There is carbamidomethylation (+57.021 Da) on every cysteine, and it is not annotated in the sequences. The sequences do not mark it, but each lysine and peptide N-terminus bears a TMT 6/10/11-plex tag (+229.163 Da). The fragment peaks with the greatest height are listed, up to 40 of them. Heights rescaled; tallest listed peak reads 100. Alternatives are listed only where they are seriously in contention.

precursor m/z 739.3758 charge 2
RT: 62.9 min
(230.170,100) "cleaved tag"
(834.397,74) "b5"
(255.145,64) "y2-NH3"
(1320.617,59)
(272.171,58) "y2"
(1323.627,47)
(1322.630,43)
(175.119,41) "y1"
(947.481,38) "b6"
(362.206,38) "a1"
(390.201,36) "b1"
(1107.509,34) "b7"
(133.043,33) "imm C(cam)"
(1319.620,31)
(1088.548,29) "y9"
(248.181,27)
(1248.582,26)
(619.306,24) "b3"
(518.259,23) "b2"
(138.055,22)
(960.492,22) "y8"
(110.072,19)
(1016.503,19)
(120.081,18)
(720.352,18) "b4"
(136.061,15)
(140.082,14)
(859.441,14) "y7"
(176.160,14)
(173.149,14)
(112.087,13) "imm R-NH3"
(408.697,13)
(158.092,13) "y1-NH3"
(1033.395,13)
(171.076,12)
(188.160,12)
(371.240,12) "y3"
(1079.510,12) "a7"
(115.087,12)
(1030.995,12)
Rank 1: CQTTNICVPR [very high]
Chemical formula: C57[13C]4H105N18[15N]O19S2
Calculated monoisotopic mass: 1476.7380 Da
Error: -0.7 ppm
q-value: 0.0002
Protein match: Low-density lipoprotein receptor-related protein 2 (Lrp2, A2ARV4)
Residues: 2830-2839
Protein's organism: Mus musculus
Order not fixed by the main ion series: none

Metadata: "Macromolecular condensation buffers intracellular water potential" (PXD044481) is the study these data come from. Species sampled: Mus musculus. Peptides were produced with trypsin as the protease. MS/MS on Q Exactive, fragmentation by HCD.